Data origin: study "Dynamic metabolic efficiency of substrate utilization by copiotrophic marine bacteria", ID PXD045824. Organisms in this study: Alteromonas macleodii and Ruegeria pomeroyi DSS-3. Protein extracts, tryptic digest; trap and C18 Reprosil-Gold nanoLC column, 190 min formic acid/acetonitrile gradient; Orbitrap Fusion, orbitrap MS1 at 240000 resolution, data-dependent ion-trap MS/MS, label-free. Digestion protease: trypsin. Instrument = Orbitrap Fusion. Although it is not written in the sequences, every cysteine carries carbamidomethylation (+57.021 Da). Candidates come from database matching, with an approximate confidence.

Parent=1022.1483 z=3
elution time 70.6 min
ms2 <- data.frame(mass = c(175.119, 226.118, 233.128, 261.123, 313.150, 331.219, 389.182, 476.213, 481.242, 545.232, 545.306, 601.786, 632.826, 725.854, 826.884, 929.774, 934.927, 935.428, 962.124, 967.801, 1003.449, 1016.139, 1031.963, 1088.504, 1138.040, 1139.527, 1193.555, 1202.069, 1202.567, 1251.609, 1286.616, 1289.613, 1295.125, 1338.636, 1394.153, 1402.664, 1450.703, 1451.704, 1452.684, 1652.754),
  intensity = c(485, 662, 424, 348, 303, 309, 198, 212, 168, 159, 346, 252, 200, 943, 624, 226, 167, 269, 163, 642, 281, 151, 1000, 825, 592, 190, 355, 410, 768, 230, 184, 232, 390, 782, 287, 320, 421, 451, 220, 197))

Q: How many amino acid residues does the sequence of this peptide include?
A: Its length is 28 residues.

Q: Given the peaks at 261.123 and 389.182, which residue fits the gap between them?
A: Observed difference: 128.059. Matching residue: glutamine (Q). Residue mass: 128.059.

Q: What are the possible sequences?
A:
1. YPQSSVQVIGHTDSDGEAAYNQGLSERR (99%)

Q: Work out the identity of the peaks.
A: 175.119 = y1 | 226.118 = internal PQ | 233.128 = a2 | 261.123 = b2 | 313.150 = internal PQS | 331.219 = y2 | 389.182 = b3 | 476.213 = b4 | 545.232 = b5-18 | 632.826 = y11^2+ | 725.854 = y13^2+ | 826.884 = y15^2+ | 934.927 = y17^2+ | 935.428 = y17^2+ isotope | 967.801 = y27^3+ | 1003.449 = y18^2+ | 1016.139 = parent-18^3+ | 1031.963 = y19^2+ | 1088.504 = y20^2+ | 1138.040 = y21^2+ | 1193.555 = y22-17^2+ | 1202.069 = y22^2+ | 1202.567 = y22^2+ isotope | 1251.609 = y23^2+ | 1286.616 = y24-17^2+ | 1295.125 = y24^2+ | 1338.636 = y25^2+ | 1394.153 = y26-17^2+ | 1402.664 = y26^2+ | 1450.703 = y13 | 1451.704 = y13 isotope | 1652.754 = y15